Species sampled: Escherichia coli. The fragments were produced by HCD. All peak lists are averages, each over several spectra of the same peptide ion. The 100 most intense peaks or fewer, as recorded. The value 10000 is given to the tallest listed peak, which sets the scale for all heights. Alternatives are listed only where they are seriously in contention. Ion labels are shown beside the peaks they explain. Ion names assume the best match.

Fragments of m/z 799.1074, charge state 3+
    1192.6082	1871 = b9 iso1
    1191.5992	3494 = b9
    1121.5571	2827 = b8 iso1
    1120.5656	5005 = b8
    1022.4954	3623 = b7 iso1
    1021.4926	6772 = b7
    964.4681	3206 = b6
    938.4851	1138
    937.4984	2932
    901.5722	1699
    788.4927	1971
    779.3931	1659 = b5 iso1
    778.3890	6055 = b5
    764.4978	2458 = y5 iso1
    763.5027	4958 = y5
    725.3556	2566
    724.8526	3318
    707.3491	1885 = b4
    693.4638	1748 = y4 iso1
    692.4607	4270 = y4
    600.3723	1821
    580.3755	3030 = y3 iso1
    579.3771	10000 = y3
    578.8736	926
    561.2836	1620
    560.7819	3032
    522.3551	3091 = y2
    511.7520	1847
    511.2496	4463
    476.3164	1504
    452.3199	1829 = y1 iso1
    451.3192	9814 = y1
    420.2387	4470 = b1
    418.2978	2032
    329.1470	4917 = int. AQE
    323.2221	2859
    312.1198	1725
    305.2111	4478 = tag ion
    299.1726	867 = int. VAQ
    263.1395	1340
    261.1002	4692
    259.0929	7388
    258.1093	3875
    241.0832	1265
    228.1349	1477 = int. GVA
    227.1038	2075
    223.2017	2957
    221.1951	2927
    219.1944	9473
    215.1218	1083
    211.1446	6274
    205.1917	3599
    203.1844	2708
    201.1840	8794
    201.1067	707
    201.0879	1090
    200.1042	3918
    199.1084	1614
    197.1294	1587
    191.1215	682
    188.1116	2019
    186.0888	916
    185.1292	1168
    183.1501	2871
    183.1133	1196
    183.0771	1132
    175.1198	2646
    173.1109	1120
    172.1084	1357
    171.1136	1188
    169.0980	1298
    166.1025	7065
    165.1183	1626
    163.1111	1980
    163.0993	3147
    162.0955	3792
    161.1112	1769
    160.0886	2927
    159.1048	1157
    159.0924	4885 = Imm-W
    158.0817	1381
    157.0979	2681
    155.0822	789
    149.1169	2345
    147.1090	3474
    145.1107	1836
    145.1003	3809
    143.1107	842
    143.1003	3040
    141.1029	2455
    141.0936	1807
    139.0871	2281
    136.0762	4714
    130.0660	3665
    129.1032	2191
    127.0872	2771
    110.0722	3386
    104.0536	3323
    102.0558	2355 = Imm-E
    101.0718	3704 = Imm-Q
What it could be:
  (+304.21)-N(+0.98)SEAAWGVAQEAIAIGAK(+304.21), probability 99%
Molecular formula: C92[13C]14H171N27[15N]2O33; Monoisotopic mass: 2394.3004 Da; Matched intensity: 35%; Source protein: Uncharacterized protein YccU (yccU, P75874); Protein positions: 79-96; Residues the ladder does not order: S2-A4, Q10-I13